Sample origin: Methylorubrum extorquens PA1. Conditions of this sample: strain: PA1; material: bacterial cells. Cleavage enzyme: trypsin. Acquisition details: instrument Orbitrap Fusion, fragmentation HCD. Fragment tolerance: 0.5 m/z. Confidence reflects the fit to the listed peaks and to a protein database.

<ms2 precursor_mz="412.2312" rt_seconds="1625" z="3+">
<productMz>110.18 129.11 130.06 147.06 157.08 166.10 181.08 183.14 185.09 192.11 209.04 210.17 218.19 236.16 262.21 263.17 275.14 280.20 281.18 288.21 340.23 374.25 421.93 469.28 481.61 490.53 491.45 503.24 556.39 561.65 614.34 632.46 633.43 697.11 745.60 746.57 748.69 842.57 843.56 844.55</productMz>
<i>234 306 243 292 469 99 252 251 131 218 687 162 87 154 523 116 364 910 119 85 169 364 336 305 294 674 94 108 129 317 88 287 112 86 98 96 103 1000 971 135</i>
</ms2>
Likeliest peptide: LAAHPIEEVGAK
Estimated confidence: 99%
Modifications: none
Formula: C55H91N15O17
Calculated mass: 1233.6717 Da
Error: +0.0 ppm
Bonds covered: 11 of 11
From protein: Ketol-acid reductoisomerase (NADP(+)) (ilvC, A9VZF3)
Location: 309-320
Protein's organism: Methylorubrum extorquens
Observed mass: 1233.672 Da
Stretches of unproven order: none
Fragment annotation:
110.18 imm(H)
129.11 y1-H2O
147.06 y1
157.08 a2
185.09 b2
218.19 y2
275.14 y3
374.25 y4
421.93 y8 2+
490.53 y9 2+
503.24 y5
561.65 y11 2+
632.46 y6
633.43 y6 isotope
745.60 y7
842.57 y8